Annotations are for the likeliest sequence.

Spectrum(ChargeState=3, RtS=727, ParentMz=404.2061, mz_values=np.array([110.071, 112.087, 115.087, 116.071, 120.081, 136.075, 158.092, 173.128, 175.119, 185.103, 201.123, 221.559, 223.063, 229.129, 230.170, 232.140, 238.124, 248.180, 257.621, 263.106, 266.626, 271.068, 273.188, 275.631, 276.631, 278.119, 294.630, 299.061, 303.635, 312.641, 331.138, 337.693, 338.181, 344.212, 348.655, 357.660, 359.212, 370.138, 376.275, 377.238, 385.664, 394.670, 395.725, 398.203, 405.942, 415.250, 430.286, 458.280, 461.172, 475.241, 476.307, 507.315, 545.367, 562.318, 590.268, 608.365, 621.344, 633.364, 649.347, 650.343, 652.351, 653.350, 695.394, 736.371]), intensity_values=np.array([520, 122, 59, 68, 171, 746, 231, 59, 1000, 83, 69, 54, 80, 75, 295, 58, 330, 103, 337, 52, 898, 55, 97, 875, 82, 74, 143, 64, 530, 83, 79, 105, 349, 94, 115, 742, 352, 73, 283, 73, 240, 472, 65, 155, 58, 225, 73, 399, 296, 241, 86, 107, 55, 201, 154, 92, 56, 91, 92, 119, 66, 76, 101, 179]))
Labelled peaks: 110.071 imm(H), 112.087 imm(R-NH3), 136.075 imm(Y), 158.092 y1-NH3, 175.119 y1, 230.170 whole tag, 238.124 y3^2, 338.181 y2, 359.212 b1, 398.203 precursor-H2O^3, 430.286 a2, 458.280 b2, 475.241 y3, 590.268 y4, 621.344 b3, 736.371 b4
Best candidate: (+229.16)-EVYDHYR (confidence 99%)
Modified residues: a TMT 6/10/11-plex tag on the N-terminus
Formula: C52[13C]4H80N13[15N]O16
Monoisotopic mass: 1209.5981 Da
Matched intensity: 39%
Observed mass: 1209.596 Da
Order not shown by the fragments: none

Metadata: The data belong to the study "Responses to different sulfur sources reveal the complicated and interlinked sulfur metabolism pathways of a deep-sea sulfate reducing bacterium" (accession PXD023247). The sample material stems from Oceanidesulfovibrio marinus. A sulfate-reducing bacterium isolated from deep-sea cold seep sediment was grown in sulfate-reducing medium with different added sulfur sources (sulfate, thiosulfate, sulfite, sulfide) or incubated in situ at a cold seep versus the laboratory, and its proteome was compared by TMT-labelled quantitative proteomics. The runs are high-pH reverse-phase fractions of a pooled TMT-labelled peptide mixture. Recorded for this sample: run type: fraction series; strain: CS1; material: cells. Peptides were generated by digestion with trypsin. Acquisition: HCD on Q Exactive Plus.